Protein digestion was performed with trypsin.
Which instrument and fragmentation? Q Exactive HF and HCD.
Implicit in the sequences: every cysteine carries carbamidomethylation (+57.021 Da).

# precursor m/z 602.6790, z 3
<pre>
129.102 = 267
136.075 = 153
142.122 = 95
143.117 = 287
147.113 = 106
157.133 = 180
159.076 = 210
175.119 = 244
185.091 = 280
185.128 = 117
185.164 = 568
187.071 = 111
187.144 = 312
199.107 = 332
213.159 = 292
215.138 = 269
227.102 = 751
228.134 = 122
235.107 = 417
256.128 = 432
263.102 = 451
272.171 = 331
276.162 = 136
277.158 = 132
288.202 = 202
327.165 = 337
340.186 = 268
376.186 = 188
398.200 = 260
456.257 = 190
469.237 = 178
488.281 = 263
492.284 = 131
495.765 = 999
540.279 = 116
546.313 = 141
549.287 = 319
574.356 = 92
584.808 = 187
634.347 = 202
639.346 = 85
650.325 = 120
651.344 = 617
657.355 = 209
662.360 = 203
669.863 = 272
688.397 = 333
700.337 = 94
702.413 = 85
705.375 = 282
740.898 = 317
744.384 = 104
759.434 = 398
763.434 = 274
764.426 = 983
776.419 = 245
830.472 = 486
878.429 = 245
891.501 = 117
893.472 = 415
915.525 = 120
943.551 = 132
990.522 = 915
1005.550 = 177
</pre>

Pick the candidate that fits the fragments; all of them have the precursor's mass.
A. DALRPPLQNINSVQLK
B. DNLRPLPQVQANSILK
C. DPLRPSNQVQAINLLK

Candidate A.

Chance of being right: 99%
Assignments:
- 147.113: y1
- 574.356: y5
- 688.397: y6
- 915.525: y8
- 187.071: b2
- 456.257: b4
- 277.158: b5^2
- 891.501: b8
- 1005.550: b9
- 830.472: b15^2
- 129.102: y1-H2O
- 651.344: b12-H2O^2
- 159.076: a2